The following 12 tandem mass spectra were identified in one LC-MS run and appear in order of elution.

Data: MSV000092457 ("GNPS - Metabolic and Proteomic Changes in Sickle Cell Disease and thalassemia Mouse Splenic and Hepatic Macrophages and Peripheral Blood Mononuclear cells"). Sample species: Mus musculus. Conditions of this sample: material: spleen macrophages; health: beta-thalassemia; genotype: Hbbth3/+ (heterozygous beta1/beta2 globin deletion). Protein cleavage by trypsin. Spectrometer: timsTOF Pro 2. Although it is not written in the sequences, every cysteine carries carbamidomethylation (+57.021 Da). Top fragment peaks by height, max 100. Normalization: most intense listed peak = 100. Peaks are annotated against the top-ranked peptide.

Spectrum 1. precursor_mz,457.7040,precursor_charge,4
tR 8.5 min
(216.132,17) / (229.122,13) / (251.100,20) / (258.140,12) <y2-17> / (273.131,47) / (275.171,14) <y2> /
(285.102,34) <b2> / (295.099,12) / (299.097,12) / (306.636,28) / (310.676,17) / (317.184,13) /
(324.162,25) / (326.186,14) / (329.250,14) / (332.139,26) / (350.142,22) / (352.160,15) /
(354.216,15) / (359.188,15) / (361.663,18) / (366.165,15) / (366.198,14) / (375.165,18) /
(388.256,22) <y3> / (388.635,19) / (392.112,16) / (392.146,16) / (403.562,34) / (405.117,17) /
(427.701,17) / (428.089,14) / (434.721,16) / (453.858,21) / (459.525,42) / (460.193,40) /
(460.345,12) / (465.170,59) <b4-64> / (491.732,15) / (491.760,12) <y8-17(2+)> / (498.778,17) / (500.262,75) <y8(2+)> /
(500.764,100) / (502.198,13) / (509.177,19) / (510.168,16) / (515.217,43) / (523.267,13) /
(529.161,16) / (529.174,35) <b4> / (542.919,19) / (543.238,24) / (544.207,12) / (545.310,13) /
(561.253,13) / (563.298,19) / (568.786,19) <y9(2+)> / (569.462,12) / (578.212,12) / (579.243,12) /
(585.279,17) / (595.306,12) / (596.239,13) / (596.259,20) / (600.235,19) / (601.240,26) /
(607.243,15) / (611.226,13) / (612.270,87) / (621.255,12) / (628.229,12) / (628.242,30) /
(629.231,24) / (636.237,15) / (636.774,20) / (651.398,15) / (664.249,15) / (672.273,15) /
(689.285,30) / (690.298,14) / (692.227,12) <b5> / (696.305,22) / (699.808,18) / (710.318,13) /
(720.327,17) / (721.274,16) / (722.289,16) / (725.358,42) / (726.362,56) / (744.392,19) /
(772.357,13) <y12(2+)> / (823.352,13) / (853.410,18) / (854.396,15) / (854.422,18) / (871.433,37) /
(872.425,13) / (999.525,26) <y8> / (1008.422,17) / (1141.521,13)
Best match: HM[Oxidation]EDYHPDRQDIQK
Estimated probability: 0.90

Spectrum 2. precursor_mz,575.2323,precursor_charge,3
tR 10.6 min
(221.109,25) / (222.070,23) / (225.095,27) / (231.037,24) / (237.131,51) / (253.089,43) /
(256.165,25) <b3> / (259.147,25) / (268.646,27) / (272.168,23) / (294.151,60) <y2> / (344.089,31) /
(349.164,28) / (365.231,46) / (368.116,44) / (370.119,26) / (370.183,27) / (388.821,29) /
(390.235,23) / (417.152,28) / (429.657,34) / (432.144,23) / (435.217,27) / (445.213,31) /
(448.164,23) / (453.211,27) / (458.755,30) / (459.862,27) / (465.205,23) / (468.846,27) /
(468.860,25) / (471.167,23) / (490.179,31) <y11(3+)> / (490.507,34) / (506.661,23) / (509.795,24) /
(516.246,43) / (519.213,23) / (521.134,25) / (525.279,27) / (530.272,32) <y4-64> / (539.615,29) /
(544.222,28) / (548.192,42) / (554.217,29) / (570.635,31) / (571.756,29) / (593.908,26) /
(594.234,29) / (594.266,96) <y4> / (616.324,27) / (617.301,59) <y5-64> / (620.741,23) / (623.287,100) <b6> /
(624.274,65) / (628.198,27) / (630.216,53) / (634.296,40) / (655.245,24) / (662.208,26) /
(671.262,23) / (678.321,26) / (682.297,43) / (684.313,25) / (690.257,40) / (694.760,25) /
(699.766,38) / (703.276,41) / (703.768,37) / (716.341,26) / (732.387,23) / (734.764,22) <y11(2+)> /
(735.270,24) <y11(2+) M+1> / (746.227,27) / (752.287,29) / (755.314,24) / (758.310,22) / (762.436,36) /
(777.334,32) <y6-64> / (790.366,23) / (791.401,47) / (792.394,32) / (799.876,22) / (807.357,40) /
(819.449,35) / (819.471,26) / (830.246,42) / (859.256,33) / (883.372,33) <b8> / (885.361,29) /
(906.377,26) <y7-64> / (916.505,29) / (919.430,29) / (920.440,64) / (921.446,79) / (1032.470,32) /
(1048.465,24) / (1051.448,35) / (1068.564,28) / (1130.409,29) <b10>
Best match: GVVHDDMECSHYM[Oxidation]K
Estimated probability: 0.90

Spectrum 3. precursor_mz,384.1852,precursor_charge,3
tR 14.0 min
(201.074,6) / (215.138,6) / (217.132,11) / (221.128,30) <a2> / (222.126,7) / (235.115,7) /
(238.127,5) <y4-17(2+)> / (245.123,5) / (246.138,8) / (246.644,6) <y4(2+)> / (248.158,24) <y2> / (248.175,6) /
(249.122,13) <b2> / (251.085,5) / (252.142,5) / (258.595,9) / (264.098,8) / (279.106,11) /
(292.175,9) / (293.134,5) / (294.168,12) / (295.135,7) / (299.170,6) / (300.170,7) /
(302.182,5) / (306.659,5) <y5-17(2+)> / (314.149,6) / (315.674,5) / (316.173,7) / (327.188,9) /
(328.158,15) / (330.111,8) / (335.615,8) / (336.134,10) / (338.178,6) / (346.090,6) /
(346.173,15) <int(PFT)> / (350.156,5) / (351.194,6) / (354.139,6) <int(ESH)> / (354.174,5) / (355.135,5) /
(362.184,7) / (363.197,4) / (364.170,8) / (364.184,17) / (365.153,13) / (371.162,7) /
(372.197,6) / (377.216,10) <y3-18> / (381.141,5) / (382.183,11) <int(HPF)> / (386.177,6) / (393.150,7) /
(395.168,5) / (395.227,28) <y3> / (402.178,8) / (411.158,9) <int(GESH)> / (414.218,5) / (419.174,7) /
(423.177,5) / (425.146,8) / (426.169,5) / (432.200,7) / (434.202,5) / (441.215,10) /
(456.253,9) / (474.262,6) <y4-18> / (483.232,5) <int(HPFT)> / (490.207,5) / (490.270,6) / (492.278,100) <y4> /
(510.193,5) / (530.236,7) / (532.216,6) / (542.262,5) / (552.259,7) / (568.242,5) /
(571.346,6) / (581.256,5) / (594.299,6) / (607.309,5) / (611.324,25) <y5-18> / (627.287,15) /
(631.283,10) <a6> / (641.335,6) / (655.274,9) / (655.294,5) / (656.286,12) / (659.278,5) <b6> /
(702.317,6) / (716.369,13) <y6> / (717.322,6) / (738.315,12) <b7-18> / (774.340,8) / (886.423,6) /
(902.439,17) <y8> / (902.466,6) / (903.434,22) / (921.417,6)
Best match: TFGESHPFTK
Estimated probability: 0.99

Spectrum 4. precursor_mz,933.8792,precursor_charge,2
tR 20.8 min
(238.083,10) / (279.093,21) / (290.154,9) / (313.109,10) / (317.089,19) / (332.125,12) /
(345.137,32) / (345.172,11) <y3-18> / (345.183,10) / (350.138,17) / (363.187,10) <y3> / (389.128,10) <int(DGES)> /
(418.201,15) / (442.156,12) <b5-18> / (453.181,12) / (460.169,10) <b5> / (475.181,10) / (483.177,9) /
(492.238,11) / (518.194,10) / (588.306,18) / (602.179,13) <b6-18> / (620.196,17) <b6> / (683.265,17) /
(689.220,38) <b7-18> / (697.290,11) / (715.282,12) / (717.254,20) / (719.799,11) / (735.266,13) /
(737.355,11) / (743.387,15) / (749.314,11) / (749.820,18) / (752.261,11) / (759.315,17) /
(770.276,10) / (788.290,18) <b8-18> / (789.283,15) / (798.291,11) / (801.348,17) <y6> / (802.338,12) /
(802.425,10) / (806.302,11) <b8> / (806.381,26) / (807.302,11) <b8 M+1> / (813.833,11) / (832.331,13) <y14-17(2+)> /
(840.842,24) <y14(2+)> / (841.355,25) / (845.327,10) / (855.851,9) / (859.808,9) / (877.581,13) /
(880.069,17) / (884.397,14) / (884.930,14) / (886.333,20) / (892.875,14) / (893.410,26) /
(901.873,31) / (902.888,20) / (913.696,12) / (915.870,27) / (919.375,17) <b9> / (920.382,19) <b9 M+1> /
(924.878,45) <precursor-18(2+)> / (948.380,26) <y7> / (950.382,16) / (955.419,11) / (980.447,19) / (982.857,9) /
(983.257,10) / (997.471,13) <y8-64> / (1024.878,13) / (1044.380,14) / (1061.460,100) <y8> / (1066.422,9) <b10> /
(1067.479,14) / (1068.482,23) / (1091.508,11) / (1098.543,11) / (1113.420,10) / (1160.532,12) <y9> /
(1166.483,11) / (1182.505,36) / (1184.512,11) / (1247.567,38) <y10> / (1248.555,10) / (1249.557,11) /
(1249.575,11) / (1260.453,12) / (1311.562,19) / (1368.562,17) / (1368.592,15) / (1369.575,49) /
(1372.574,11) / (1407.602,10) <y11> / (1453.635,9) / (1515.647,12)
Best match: ADGESCSVLM[Oxidation]M[Oxidation]YQESK
Estimated probability: 0.99
Probable co-eluting peptide: YDAFGEDSSSAM[Oxidation]GIENR (2+), giving y3 418.20, y5 588.31, b6 683.27, b7 798.29, y7 806.38, y8 893.41, y9 980.45, y10 1067.48, y11 1182.51, y13 1368.56, y14 1515.65

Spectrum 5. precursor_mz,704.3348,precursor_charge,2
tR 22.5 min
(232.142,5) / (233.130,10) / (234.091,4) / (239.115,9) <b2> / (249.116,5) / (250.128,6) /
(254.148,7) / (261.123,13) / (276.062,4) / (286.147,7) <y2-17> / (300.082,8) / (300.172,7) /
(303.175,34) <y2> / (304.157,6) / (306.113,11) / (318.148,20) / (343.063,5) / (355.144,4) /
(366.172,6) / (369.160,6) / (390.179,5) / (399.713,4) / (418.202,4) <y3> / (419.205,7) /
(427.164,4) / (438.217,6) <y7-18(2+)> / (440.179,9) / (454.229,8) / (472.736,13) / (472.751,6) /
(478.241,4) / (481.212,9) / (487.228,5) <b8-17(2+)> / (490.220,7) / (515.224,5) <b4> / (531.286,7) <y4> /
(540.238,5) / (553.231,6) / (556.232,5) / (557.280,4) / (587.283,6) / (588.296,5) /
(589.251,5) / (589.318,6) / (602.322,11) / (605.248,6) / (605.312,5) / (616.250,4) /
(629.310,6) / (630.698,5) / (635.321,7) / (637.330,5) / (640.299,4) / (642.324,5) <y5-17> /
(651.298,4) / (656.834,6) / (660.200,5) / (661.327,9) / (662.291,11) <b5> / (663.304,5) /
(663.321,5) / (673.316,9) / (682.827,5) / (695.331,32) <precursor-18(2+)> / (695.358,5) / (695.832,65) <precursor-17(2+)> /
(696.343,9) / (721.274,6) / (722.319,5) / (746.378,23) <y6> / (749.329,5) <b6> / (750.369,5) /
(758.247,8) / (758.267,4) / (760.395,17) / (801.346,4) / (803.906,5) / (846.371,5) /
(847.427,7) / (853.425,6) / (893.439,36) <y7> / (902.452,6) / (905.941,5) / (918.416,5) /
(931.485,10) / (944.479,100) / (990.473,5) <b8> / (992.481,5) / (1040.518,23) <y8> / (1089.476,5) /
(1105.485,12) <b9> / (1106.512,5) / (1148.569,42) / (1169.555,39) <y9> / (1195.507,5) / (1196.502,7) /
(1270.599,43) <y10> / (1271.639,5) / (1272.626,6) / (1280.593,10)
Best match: HTEFFSQLDQR
Estimated probability: 0.99

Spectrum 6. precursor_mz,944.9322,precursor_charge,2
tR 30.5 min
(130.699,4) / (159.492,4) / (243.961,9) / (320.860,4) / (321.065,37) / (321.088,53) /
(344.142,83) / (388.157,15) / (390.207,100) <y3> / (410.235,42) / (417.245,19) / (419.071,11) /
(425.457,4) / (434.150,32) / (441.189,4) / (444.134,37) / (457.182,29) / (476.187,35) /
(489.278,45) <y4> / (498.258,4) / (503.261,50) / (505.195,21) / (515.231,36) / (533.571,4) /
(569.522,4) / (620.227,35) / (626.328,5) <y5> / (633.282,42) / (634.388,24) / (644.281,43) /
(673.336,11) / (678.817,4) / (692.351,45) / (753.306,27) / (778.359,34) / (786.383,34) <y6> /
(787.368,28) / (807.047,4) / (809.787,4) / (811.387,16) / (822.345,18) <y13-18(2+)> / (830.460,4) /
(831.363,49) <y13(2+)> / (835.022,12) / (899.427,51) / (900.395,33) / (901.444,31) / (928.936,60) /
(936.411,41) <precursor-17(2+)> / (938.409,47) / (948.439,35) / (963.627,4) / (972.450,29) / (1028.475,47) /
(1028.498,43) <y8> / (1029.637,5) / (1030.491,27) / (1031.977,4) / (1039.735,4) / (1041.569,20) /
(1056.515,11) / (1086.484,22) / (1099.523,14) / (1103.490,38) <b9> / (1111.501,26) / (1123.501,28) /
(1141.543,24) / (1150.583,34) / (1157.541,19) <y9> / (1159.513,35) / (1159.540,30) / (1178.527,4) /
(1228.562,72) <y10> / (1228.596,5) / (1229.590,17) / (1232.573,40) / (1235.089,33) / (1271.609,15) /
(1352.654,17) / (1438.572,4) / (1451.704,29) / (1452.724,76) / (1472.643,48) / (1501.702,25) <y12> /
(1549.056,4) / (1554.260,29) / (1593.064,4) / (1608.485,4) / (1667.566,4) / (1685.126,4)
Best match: NLCCLAEELCHVQSR
Estimated probability: 0.99

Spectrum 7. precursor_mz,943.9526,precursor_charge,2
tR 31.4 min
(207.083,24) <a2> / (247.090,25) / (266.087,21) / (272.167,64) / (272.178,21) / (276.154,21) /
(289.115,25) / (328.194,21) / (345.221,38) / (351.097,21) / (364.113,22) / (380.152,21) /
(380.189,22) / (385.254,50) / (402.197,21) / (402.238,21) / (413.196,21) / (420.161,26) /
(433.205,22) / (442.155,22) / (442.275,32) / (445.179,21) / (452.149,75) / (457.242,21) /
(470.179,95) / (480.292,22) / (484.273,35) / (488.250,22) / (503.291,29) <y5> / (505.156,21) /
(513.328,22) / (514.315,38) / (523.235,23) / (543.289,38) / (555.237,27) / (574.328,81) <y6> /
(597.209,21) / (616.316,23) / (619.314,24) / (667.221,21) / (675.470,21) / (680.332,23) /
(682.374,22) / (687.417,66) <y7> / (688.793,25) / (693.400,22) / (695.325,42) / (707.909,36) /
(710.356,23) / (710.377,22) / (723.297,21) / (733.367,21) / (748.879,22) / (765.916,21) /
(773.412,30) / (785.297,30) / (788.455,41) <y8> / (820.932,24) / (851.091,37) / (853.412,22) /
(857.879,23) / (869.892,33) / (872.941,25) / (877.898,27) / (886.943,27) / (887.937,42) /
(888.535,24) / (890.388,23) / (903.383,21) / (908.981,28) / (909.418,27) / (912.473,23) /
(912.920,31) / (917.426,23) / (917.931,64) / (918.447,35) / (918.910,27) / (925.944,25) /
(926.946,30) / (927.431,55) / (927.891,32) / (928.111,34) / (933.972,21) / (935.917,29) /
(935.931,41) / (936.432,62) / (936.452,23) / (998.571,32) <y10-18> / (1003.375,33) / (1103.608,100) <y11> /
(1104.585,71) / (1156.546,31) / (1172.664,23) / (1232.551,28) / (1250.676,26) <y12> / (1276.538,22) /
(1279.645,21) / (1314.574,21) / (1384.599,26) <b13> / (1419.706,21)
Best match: M[Oxidation]SSNSNFSEVTLAGLASR
Estimated probability: 0.90

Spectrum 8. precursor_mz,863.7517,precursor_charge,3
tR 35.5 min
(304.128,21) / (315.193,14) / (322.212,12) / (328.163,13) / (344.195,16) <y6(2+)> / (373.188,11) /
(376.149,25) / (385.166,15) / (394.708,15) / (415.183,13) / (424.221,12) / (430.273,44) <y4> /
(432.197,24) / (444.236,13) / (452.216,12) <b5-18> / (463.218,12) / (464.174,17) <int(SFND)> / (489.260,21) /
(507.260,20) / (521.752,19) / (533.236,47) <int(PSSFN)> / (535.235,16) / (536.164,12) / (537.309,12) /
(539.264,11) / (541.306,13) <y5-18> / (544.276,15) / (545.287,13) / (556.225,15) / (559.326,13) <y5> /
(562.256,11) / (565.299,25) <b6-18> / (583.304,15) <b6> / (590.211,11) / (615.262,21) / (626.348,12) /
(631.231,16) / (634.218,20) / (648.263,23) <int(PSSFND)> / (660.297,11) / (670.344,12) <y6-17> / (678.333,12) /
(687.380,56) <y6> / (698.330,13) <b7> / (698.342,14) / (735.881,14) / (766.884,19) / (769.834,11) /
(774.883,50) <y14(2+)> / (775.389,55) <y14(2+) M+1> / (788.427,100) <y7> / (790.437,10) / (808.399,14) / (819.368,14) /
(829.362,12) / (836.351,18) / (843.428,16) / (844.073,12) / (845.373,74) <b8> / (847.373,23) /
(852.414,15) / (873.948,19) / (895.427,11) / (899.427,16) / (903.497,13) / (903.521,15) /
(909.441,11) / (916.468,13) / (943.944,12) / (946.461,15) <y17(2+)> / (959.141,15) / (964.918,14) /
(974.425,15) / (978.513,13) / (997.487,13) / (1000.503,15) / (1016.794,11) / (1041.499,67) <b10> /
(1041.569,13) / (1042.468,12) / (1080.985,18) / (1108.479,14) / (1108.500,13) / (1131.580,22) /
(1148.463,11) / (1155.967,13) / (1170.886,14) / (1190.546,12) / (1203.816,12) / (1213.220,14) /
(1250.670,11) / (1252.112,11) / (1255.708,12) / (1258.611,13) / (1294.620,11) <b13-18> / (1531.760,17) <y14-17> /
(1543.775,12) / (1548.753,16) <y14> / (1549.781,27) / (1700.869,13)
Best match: ESGPVLDM[Oxidation]PVPSSFNDITQEAALR
Estimated probability: 0.90

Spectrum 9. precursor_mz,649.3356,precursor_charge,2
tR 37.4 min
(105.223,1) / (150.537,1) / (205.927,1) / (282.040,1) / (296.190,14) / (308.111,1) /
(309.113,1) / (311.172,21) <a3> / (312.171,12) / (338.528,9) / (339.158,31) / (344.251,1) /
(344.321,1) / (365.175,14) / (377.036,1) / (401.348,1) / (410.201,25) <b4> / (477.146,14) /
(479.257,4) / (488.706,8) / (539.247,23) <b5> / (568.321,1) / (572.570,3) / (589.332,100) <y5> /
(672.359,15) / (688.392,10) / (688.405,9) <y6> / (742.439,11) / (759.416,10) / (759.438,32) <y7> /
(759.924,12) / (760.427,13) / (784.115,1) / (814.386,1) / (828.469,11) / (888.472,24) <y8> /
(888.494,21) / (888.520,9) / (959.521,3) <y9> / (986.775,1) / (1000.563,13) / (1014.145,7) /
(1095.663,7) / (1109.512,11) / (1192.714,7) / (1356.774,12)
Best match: [Gln->pyro-Glu]-QNLAEAVTLAER
Estimated probability: 0.90

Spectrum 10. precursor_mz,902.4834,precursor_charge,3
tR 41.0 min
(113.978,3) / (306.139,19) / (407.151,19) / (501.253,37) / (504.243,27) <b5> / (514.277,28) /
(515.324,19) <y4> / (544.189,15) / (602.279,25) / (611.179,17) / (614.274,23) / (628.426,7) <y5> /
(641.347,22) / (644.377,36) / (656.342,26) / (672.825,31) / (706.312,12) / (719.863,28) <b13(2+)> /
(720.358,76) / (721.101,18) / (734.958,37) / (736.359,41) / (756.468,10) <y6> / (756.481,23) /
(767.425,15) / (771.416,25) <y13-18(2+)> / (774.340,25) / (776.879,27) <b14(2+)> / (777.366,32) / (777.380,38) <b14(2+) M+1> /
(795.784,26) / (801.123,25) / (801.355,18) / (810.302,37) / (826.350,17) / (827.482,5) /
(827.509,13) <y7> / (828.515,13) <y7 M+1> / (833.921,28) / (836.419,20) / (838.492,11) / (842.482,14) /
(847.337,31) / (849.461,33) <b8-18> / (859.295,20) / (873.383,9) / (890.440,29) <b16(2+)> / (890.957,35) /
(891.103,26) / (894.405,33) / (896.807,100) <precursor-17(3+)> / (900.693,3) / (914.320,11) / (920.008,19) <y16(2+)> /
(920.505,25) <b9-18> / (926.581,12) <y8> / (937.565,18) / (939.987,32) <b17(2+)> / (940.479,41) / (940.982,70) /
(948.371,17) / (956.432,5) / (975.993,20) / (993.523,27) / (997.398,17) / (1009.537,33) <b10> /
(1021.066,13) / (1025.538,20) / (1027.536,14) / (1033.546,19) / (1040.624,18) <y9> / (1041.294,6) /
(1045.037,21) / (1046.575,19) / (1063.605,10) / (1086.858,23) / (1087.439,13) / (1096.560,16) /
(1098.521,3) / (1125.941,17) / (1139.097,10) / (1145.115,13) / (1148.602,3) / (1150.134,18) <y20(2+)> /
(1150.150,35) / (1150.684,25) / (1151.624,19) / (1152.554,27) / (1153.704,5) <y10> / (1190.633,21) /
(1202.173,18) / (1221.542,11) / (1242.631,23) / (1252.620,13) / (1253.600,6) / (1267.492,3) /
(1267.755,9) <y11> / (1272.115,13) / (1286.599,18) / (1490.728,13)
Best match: TGFTPLHIAAHYENLNVAQLLLNR
Estimated probability: 0.98

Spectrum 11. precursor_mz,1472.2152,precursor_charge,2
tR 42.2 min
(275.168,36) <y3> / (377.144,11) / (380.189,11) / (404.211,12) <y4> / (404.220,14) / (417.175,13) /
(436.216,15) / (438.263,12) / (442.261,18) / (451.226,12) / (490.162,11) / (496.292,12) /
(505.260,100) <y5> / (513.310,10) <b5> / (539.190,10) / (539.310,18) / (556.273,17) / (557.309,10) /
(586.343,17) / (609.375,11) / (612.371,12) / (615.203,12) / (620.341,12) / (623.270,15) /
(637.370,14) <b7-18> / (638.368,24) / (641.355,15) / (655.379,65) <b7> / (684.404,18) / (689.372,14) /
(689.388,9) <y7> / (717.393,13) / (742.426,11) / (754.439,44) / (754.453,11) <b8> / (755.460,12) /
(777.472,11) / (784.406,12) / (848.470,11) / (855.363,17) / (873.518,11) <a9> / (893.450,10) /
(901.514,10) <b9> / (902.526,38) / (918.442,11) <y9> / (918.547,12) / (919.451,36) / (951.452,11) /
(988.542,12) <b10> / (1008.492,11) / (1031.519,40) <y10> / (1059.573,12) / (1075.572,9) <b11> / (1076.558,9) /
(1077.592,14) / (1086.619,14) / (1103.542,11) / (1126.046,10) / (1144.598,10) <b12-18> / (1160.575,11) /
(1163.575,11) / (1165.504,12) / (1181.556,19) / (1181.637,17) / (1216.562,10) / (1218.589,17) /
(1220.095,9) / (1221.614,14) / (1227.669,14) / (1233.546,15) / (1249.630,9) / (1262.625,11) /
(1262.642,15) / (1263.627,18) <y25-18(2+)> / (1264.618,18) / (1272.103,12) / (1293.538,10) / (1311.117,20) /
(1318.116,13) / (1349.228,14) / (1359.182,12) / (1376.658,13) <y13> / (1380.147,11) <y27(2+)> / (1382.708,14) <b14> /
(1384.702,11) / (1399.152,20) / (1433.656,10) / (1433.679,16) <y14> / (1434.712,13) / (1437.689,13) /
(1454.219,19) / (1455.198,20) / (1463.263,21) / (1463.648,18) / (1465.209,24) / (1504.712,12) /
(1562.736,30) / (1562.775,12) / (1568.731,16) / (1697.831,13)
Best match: ALQSLAAVFSSSGYQGETDLNDAITEAGK
Estimated probability: 0.99

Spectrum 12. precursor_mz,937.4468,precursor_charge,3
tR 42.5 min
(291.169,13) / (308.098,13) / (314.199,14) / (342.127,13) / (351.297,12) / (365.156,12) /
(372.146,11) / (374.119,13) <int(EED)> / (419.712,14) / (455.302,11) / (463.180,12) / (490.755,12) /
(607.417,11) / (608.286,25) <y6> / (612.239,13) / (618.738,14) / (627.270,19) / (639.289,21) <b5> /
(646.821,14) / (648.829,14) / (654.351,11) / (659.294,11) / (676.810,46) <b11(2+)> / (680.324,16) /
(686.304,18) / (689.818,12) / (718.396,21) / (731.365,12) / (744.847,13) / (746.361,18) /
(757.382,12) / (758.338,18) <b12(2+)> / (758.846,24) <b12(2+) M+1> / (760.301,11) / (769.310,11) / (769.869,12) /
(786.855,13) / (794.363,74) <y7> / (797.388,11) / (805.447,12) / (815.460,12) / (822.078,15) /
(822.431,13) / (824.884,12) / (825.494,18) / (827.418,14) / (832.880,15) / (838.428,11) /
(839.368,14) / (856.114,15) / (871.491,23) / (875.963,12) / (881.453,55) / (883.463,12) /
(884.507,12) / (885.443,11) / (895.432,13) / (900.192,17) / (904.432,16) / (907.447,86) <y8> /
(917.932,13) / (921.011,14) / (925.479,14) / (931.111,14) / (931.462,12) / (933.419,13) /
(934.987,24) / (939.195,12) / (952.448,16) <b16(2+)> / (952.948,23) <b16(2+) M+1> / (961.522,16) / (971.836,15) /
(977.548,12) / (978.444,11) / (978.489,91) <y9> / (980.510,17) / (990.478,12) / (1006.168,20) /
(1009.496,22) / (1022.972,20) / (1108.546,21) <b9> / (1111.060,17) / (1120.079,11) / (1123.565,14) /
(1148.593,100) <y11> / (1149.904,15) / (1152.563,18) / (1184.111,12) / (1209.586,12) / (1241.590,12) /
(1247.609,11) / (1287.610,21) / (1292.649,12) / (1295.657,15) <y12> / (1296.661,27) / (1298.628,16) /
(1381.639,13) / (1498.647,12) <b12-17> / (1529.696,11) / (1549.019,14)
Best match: VCEHLNLLEEDYFGLALWDSATSK
Estimated probability: 0.90